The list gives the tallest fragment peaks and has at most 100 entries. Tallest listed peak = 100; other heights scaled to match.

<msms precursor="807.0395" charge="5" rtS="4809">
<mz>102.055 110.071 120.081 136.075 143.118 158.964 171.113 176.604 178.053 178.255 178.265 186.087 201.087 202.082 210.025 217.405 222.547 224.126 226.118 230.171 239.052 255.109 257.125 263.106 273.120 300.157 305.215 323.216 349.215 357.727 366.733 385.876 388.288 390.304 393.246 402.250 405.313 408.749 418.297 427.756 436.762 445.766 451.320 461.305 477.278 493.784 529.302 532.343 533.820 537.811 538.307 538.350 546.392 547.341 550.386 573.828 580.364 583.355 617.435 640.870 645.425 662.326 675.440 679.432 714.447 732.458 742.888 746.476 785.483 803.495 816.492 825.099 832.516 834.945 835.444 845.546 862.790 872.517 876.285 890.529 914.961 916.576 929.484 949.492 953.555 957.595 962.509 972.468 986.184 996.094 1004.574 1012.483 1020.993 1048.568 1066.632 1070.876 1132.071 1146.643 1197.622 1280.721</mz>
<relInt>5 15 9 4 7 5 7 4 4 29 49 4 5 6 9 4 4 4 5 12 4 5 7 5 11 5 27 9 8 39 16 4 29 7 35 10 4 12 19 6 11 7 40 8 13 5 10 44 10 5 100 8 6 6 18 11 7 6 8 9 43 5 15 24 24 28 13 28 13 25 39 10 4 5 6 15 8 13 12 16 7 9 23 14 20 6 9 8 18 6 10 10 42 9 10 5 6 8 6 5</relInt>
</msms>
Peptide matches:
#1 [+304.2071]-LNLSASNAAVAELK[+304.2071]PDC[+57.0215]C[+57.0215]IDDVIHHEVK[+304.2071] [99%]
Mods: a TMTpro tag on the N-terminus, a TMTpro tag on K14, carbamidomethylation on C17, carbamidomethylation on C18 and a TMTpro tag on K28; Chemical formula: C156[13C]21H291N41[15N]6O54S2; Theoretical neutral mass: 4030.1438 Da; Precursor mass error: +4.3 ppm; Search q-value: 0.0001; From protein: Trafficking protein particle complex subunit 13 (Trappc13, Q3TIR1); Residues: 110-137; Observed mass: 4030.161 Da; Stretches of unproven order: A11-E12, C18-D20
Marked peaks: 451.320 -> y1+ | 550.386 -> y2+ | 679.432 -> y3+ | 816.492 -> y4+ | 408.749 -> y4++ | 953.555 -> y5+ | 477.278 -> y5++ | 1066.632 -> y6+ | 533.820 -> y6++ | 583.355 -> y7++ | 1280.721 -> y8+ | 640.870 -> y8++ | 834.945 -> y11++ | 914.961 -> y12++ | 972.468 -> y13++ | 1020.993 -> y14++ | 825.099 -> y15+++ | 862.790 -> y16+++ | 929.484 -> y18+++ | 962.509 -> y19+++ | 986.184 -> y20+++ | 418.297 -> b1+ | 532.343 -> b2+ | 645.425 -> b3+ | 732.458 -> b4+ | 803.495 -> b5+ | 890.529 -> b6+ | 1004.574 -> b7+ | 1146.643 -> b9+ | 996.094 -> b14++ | 1012.483 -> y14-NH3++ | 714.447 -> b4-H2O+ | 785.483 -> b5-H2O+ | 872.517 -> b6-H2O+ | 390.304 -> a1+ | 617.435 -> a3+ | 143.118 -> internal AV-CO | 171.113 -> internal AV | 186.087 -> internal NA | 201.087 -> internal AE | 202.082 -> internal SN | 255.109 -> internal ASN-H2O | 257.125 -> internal NAA | 273.120 -> internal ASN | 300.157 -> internal VAE | 546.392 -> internal LK[+304.2071] | 675.440 -> internal ELK[+304.2071] | 746.476 -> internal AELK[+304.2071] | 102.055 -> imm(E) | 110.071 -> imm(H) | 305.215 -> cleaved tag | 835.444 -> y11++ 13C

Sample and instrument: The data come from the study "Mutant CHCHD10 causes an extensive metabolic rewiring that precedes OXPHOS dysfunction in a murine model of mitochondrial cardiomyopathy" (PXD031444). Sample organism: Mus musculus. Sample details: material: heart. Protease used: trypsin. Peptides were fragmented with HCD and the spectra were recorded on Orbitrap Fusion Lumos.